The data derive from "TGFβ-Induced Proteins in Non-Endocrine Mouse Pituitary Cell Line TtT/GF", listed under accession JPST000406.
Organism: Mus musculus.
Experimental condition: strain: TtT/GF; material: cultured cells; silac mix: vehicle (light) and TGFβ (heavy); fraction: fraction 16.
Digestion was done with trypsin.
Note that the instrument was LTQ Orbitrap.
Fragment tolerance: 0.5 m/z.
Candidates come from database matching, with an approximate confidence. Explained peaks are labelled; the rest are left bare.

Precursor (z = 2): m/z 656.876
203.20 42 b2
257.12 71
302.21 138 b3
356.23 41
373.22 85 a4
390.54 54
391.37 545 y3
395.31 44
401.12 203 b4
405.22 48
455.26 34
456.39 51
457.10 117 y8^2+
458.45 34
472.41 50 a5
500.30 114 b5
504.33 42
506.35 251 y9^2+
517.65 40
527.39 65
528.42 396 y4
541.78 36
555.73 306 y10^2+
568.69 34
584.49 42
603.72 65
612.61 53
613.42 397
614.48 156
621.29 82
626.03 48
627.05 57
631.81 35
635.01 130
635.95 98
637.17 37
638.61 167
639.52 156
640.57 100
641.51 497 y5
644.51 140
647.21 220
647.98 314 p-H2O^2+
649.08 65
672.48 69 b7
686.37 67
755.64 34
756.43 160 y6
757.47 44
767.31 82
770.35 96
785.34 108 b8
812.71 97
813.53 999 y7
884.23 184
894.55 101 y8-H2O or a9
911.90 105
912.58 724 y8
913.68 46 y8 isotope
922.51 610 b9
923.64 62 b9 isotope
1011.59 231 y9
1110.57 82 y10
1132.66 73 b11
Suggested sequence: AMVVVGDLHPLR[+6.0201] - 99%
Modified residues: a heavy SILAC label on R12 | Formula: C52[13C]6H99N17O15S | Theoretical neutral mass: 1311.7429 Da | Backbone bonds with an ion: 9 of 11 | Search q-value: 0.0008 | From protein: Ribosome biogenesis protein SLX9 homolog (Slx9, P58468) | Position in protein: 125-136 | Neutral mass: 1311.737 Da